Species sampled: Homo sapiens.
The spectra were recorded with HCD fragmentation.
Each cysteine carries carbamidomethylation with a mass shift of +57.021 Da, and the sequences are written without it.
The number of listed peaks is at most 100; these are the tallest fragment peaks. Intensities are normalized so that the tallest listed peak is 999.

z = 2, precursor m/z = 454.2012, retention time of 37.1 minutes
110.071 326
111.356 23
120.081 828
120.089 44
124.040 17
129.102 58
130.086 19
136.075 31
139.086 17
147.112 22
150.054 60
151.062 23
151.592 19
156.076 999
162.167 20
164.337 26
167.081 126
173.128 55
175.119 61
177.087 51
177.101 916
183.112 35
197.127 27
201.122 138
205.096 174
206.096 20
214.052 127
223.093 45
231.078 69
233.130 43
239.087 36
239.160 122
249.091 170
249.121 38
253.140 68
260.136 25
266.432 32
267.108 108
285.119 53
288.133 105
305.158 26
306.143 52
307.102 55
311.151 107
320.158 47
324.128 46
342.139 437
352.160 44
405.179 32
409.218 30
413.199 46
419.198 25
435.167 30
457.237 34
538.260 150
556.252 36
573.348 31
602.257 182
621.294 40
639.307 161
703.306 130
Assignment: GFTM(ox)IGEH, probability 0.98
Formula: C39H58N10O13S | Calculated mass: 906.3906 Da | Error: -3.0 ppm | Share of listed intensity explained: 73% | Protein match: Complement decay-accelerating factor (CD55, P08174) | Position in protein: 256-263 | Protein's organism: Homo sapiens | Precursor neutral mass: 906.388 Da | Residues the ladder does not order: G1-F2, M4-I5
Fragment ions: imm H = 110.071, imm F = 120.081, y1 = 156.076, a2 = 177.101, b2 = 205.096, internal TM(ox)-H2O = 231.078, internal TM(ox) = 249.091, internal FT = 249.121, y2-H2O = 267.108, y2 = 285.119, b3-H2O = 288.133, b3 = 306.143, y6-CH4SO^2+ = 320.158, y3-H2O = 324.128, y3 = 342.139, y6^2+ = 352.160, b4-H2O = 435.167, y5-CH4SO = 538.260, y5 = 602.257, y6-CH4SO = 639.307, y6 = 703.306